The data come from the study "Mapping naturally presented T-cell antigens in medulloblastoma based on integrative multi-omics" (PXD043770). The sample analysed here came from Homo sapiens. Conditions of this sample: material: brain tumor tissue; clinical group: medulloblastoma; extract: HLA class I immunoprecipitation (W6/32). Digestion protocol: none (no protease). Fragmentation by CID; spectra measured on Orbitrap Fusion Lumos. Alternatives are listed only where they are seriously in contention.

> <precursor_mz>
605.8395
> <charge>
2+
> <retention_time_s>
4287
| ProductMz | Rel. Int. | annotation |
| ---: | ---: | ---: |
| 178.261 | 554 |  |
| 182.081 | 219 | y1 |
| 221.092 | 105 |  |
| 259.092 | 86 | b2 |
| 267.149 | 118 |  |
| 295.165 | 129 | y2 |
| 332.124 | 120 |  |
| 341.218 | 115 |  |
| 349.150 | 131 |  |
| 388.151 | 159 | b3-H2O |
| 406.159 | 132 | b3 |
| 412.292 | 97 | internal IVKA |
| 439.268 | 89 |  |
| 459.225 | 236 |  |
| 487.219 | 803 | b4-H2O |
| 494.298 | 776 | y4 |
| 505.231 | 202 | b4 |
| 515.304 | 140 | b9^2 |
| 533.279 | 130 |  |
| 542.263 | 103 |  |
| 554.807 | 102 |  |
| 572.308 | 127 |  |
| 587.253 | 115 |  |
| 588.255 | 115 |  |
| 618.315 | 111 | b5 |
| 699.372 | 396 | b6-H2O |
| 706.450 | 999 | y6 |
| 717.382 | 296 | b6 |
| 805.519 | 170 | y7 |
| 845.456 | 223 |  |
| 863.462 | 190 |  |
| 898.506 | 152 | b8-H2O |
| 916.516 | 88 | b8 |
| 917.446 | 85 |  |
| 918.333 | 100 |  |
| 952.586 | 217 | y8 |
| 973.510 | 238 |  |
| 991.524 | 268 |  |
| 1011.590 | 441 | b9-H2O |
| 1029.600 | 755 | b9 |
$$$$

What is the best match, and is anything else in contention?
  EEFVIVKALY (confident, 99%)

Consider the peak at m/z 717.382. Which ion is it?
It is b6 at m/z 717.382: the first 6 residues (EEFVIV), charge 1+.

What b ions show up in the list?
b2, b3, b4, b5, b6, b8 and b9.

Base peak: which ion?
At m/z 706.450 the ion is y6, which denotes the last 6 residues (IVKALY), charge 1+.

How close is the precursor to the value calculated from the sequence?
m/z (calc) = 605.8395; error = -0.1 ppm.